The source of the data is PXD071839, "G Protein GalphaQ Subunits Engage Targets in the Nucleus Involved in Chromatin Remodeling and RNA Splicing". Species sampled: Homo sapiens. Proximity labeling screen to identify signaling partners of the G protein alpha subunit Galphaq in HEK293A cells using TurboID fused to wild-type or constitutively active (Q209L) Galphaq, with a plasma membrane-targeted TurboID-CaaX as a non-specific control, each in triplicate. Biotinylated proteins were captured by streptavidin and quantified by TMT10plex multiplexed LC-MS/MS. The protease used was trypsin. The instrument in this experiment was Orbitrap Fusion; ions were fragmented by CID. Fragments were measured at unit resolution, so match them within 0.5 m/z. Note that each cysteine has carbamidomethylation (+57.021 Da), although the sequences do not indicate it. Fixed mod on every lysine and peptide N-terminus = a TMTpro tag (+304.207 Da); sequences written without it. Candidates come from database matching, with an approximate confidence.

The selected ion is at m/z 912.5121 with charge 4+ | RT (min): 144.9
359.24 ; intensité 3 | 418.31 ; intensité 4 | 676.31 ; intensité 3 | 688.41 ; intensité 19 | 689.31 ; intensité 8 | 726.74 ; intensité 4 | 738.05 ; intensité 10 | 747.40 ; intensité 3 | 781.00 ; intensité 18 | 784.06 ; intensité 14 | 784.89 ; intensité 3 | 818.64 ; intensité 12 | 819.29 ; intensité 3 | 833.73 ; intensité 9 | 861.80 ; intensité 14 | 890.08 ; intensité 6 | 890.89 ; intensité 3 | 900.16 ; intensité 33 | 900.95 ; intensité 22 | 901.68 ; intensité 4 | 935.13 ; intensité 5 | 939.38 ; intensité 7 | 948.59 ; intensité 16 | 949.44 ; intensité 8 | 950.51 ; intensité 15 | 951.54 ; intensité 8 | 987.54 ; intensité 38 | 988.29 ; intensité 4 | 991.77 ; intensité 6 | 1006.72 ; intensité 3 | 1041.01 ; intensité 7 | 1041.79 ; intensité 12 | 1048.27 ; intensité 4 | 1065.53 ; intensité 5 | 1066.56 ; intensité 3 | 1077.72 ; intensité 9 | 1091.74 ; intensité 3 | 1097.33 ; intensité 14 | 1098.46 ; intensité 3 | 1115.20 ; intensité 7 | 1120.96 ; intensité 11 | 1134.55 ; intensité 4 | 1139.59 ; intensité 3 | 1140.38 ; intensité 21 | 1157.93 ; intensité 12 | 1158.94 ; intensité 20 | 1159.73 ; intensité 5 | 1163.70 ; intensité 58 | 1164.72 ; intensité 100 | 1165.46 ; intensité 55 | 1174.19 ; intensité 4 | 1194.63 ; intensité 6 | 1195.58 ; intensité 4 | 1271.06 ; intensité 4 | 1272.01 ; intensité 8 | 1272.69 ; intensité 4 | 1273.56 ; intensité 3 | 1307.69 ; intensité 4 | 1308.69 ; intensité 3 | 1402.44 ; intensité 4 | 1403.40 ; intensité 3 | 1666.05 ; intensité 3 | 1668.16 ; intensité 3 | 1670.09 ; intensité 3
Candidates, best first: {"LNTAEDAKDVIKEIEDFDSLEALR": "confident, 99%"}
Modifications: only the fixed ones | Chemical formula: C142[13C]21H267N33[15N]6O53 | Matched intensity: 44% | Cleavages seen: 13 of 23 | Protein: Ran GTPase-activating protein 1 (RANGAP1, P46060)
Fragment annotation: [(359.24, "y3"), (418.31, "b1"), (688.41, "y6"), (689.31, "y6 M+1"), (738.05, "b12+++"), (781.00, "b13+++"), (784.06, "b9++"), (818.64, "b14+++"), (833.73, "b10++ or b5"), (861.80, "b15+++"), (890.08, "b11++"), (900.16, "b16+++"), (935.13, "y13++"), (948.59, "b6"), (949.44, "b6 M+1"), (950.51, "y8"), (951.54, "y8 M+1"), (987.54, "b18+++"), (991.77, "y14++"), (1041.01, "y15++"), (1065.53, "y9"), (1066.56, "y9 M+1"), (1077.72, "y23+++"), (1097.33, "b12-H2O++ or b21+++"), (1120.96, "b22+++"), (1194.63, "y10"), (1195.58, "y10 M+1"), (1307.69, "y11"), (1308.69, "y11 M+1"), (1666.05, "b10")]